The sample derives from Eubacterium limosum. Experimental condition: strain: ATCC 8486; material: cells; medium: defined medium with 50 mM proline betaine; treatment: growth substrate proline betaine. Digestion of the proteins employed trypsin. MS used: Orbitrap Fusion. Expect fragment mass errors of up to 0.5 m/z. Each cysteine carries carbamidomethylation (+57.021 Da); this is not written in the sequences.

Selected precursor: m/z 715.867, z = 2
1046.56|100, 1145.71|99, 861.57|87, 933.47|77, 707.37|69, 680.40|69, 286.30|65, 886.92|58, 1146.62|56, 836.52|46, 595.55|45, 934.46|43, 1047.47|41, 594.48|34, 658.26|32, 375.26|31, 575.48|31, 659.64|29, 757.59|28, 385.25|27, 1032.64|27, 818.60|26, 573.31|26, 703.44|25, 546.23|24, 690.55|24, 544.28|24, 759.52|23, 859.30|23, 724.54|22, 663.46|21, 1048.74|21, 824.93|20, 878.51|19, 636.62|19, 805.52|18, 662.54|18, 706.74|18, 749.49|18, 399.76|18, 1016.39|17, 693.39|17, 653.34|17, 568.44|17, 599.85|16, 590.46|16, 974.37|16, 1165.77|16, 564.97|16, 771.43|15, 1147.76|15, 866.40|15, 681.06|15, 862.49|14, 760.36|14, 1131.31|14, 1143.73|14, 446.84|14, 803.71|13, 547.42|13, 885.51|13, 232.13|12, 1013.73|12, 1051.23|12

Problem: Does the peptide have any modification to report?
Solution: Modifications to report: none.

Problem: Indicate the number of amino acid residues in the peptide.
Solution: It has 12 residues.

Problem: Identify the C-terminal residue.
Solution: Arginine (R)

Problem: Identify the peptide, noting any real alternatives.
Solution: VWVIDNEETIGR
Chance of being right: 0.99

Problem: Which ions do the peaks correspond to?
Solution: 232.13: y2, 286.30: b2, 385.25: b3, 575.48: y5, 595.55: b5-H2O, 818.60: y7, 933.47: y8, 934.46: y8 isotope, 1046.56: y9, 1047.47: y9 isotope, 1145.71: y10, 1146.62: y10 isotope

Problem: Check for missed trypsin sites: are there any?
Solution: Zero missed sites.

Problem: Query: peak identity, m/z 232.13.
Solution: m/z 232.13, ion y2, the last 2 residues (GR), charge 1+.